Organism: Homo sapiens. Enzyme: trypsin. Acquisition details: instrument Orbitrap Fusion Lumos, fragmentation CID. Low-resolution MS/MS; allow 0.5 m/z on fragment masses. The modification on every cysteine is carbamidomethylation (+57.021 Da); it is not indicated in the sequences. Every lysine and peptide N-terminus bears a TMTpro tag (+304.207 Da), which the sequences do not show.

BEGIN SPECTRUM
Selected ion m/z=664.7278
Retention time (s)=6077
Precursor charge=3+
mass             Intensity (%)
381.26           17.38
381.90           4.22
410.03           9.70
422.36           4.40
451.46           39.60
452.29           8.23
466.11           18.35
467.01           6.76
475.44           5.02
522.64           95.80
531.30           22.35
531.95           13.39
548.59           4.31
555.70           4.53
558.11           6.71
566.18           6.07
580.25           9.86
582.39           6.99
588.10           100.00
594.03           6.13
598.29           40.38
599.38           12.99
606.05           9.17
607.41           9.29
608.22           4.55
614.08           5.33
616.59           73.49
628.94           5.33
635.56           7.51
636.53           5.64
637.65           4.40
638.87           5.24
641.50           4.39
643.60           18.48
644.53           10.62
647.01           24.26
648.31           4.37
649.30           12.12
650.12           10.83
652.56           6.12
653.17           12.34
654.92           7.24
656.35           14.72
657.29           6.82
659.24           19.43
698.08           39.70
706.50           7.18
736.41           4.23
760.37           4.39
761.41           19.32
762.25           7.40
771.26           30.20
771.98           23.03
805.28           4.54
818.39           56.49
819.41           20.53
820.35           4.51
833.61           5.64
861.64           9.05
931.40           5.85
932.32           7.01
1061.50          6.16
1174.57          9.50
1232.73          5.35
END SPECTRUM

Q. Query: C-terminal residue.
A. K (lysine).

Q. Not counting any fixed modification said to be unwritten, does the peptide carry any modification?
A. Yes. To report: oxidation on M11.

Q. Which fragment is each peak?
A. 451.46 [y1] | 598.29 [y2] | 761.41 [y3] | 381.26 [y3++] | 818.39 [y4] | 522.64 [y6++] | 566.18 [y7++] | 861.64 [b5] | 1061.50 [b7] | 531.30 [b7++] | 1174.57 [b8] | 588.10 [b8++] | 616.59 [b9++] | 698.08 [b10++] | 771.26 [b11++] | 580.25 [y2-H2O] | 607.41 [b9-H2O++] | 452.29 [y1 iso1] | 599.38 [y2 iso1] | 762.25 [y3 iso1] | 819.41 [y4 iso1]

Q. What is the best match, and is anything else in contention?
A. TLQTISLLGYM(ox)K
Confidence: confident, 99%

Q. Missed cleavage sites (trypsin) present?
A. Missed cleavages: none.

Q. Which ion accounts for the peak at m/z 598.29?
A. m/z 598.29 is labelled y2, which refers to the last 2 residues (MK), charge 1+.

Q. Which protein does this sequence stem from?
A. SWI/SNF-related matrix-associated actin-dependent regulator of chromatin subfamily A member 5 (SMARCA5, O60264), residues 212 to 223.

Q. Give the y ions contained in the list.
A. y1, y2, y3, y4, y6 and y7.